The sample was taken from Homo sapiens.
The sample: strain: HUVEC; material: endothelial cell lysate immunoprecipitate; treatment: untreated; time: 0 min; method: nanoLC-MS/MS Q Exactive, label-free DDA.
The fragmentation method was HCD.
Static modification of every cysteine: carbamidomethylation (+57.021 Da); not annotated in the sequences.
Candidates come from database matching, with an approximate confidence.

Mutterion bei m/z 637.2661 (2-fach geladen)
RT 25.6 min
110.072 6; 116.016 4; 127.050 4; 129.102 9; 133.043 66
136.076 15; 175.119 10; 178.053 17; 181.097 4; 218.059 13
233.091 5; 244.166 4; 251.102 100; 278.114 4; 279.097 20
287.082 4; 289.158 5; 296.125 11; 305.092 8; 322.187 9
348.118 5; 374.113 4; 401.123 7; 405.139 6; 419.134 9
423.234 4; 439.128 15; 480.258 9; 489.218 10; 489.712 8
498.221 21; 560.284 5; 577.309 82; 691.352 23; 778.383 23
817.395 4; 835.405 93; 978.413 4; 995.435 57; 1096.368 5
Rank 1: DYCGSNPGTFR - secure, 99%
Elemental formula: C53H76N16O19S
Calculated monoisotopic mass: 1272.5193 Da
Error: -1.3 ppm
Neutral mass: 1272.518 Da
Annotated peaks:
133.04	immonium C(cam)
136.08	immonium Y
175.12	y1
218.06	internal-CG
251.10	a2
279.10	b2
287.08	internal-CGS-H2O
289.16	y5(2+)
305.09	internal-CGS
322.19	y2
419.13	internal-CGSN
423.23	y3
439.13	b3
480.26	y4
489.22	y9-H2O(2+)
489.71	y9-NH3(2+)
498.22	y9(2+)
560.28	y5-NH3
577.31	y5
691.35	y6
778.38	y7
817.40	y8-H2O
835.41	y8
978.41	y9-NH3
995.44	y9